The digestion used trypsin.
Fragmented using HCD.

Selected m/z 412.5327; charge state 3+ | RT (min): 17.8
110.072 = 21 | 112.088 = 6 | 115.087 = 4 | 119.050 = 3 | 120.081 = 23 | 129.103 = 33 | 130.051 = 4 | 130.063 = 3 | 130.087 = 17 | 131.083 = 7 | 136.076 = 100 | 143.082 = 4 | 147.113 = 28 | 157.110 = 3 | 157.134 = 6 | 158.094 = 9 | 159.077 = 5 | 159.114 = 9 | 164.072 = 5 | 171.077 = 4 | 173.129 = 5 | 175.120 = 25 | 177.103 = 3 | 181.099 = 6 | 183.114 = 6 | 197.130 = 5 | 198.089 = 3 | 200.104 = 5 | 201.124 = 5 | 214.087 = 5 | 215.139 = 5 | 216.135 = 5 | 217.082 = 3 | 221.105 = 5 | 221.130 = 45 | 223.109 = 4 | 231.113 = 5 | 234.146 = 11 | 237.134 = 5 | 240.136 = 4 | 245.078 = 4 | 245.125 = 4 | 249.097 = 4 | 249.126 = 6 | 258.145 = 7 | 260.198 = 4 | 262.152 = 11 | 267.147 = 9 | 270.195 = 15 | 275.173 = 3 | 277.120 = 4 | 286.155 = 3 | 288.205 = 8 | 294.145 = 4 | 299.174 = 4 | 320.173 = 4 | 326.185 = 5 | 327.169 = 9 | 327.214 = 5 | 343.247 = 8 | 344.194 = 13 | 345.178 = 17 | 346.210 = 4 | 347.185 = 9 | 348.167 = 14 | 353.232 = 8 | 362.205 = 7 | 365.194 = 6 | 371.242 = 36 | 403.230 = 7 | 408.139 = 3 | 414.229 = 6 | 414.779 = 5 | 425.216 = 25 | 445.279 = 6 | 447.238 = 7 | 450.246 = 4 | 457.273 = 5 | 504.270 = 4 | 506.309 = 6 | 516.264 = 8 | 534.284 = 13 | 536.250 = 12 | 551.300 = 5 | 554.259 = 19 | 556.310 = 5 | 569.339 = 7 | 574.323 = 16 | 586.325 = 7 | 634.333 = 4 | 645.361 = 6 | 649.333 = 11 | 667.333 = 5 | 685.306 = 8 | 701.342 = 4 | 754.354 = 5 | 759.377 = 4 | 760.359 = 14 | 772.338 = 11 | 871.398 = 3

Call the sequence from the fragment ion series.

The precursor appears at m/z 412.5327 with charge 3+; its neutral mass is 1234.576 Da.

In the y series, reading runs from the C-terminus and begins at water plus a proton (19.018):
y1 175.120: +156.102 = R
y2 262.152: +87.032 = S
y3 425.216: +163.064 = Y
y4 554.259: +129.043 = E
y5 685.306: +131.047 = M
y6 772.338: +87.032 = S
y7 871.398: +99.060 = V
From the final y ion to the whole peptide (MH+): 364.19 = an open gap

For the b series, read from the N-terminus and start from a proton (1.007):
b ion 365.194: +364.187 = an open gap
b ion 551.300: +186.106 = a mass that would fit S + V

The steps fix <gap 364.187>VSMEYSR, where a mass stands for residues that they leave open.

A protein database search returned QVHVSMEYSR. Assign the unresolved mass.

364.187 Da is QVH, whose residues add up to 364.186.
Total: 1234.576 Da calculated, 1234.576 Da from the precursor.

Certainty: secure, 99%
Fragment assignments: 175.120 [y1], 262.152 [y2], 425.216 [y3], 554.259 [y4], 685.306 [y5], 772.338 [y6], 871.398 [y7], 365.194 [b3], 551.300 [b5], 157.110 [y1-H2O], 158.094 [y1-NH3], 245.125 [y2-NH3], 536.250 [y4-H2O], 347.185 [b3-H2O], 348.167 [b3-NH3], 447.238 [b4-NH3], 267.147 [b5-H2O++], 110.072 [imm H], 112.088 [imm R-NH3], 136.076 [imm Y]